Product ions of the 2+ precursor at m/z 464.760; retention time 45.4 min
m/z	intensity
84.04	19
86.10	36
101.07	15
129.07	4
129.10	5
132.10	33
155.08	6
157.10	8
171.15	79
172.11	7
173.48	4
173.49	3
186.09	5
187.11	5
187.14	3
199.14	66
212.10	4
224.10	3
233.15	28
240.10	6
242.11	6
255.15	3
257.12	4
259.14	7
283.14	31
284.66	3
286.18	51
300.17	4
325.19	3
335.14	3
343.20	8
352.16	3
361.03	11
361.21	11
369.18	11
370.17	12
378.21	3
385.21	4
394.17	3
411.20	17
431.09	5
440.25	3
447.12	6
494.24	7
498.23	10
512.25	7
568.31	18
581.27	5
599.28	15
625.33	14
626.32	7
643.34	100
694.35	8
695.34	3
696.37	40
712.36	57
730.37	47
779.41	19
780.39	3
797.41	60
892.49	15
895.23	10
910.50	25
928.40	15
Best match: VVSPGQQTL
Probability: 0.99
PTMs: none | Calculated monoisotopic mass: 927.5025 Da | Intensity explained: 78% | Cleavages seen: 6 of 8 | Protein: Transmembrane protein 209 (TMEM209, Q96SK2) | Species: Homo sapiens | Order not shown by the fragments: P4-G5
Assigned peaks: 132.10 = y1 | 233.15 = y2 | 361.21 = y3 | 643.34 = y6 | 730.37 = y7 | 199.14 = b2 | 286.18 = b3 | 440.25 = b5 | 568.31 = b6 | 696.37 = b7 | 797.41 = b8 | 343.20 = y3-H2O | 625.33 = y6-H2O | 626.32 = y6-NH3 | 712.36 = y7-H2O | 779.41 = b8-H2O | 780.39 = b8-NH3 | 171.15 = a2 | 155.08 = int PG | 186.09 = int GQ | 187.11 = int VS | 224.10 = int SPG-H2O | 242.11 = int SPG | 257.12 = int QQ | 283.14 = int PGQ | 370.17 = int SPGQ | 411.20 = int PGQQ | 512.25 = int PGQQT | 84.04 = imm(Q-NH3) | 86.10 = imm(L/I) | 101.07 = imm(Q)

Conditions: Origin (species): Homo sapiens. Recorded for this sample: run type: fraction series; strain: SK-N-MC expressing HLA-A*02:01; material: cells; health: Ewing sarcoma; treatment: untreated; extract: HLA class I peptides (bb7.2 immunoprecipitation); fraction: 2. Data were acquired on peptides that had not been treated with a protease. Instrument of acquisition: Orbitrap Fusion.